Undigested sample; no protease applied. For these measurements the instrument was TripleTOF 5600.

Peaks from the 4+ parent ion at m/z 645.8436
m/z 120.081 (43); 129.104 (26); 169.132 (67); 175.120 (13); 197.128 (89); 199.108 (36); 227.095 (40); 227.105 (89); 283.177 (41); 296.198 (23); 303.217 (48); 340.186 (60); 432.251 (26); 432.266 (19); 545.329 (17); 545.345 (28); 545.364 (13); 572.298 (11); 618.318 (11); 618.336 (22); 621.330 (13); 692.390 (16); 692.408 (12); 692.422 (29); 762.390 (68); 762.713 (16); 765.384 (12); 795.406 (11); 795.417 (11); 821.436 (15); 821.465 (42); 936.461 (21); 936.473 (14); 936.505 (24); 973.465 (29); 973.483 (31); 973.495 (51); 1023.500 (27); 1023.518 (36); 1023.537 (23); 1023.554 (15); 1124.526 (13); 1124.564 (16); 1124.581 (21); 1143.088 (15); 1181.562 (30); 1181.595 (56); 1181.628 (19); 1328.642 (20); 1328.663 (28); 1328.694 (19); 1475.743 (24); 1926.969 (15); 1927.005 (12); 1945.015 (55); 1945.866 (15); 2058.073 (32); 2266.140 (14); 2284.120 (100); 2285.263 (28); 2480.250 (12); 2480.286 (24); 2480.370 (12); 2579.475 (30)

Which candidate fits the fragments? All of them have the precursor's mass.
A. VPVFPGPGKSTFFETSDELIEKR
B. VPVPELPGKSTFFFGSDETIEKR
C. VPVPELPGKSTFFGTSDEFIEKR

Answer: C

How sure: high, 99%
Peak annotations:
| m/z | ion |
|---|---|
| 120.081 | immonium F |
| 169.132 | a2 |
| 175.120 | y1 |
| 197.128 | b2 |
| 283.177 | int(PGK) |
| 296.198 | b3 |
| 303.217 | y2 |
| 340.186 | int(PEL) |
| 432.251 | y3 |
| 545.345 | y4 |
| 618.336 | b12-NH3++ |
| 692.408 | y5 |
| 762.390 | y20+++ |
| 762.713 | y20+++ isotope |
| 795.406 | y21+++ |
| 821.465 | y6 |
| 936.461 | b18-NH3++ |
| 936.473 | y7 |
| 973.483 | y17++ |
| 1023.518 | y8 |
| 1124.564 | y9 |
| 1143.088 | y20++ |
| 1181.595 | y10 |
| 1328.642 | y11 |
| 1475.743 | y12 |